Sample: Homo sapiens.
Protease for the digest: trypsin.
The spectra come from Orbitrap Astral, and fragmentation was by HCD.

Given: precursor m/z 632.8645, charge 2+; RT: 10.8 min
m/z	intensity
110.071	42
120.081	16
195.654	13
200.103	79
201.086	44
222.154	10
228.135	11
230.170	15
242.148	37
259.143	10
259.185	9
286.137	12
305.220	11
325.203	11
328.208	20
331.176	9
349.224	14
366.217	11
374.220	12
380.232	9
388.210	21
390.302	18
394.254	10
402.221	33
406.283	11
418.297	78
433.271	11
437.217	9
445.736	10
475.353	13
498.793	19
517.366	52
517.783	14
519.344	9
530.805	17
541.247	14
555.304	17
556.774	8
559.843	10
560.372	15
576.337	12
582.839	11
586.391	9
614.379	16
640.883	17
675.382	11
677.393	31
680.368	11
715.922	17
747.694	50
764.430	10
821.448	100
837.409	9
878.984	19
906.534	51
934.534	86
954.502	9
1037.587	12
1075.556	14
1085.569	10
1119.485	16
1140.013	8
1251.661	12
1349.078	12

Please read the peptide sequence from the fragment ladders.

The precursor has m/z 632.8645 and charge 2+, which gives a neutral mass of 1263.714 Da.

b ions, from the N-terminus, starting at a proton (1.007):
b1 418.297: +417.290 = L/I with the terminal +304.21
b2 517.366: +99.069 = V
b3 677.393: +160.027 = C(+57.02)
b4 764.430: +87.037 = S
b5 821.448: +57.018 = G
b6 934.534: +113.086 = L/I
Between the last b ion and the whole peptide (MH+ - H2O): 312.18 = an open gap

Reading, N- to C-terminus: [TMTpro]-LVC[Carbamidomethyl]SGL{312.18} (unresolved stretches are given as masses). L = Leu or Ile.

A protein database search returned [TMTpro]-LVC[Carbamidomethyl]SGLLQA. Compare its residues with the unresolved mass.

- LQA: calculated 312.180, observed 312.18
The peptide's calculated mass is 1263.718 Da.

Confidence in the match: 98%
Assigned peaks: 821.448 = b5, 934.534 = b6, 200.103 = y2-H2O, 418.297 = b1, 517.366 = b2, 906.534 = a6, 201.086 = y2-NH3, 677.393 = b3, 390.302 = a1, 764.430 = b4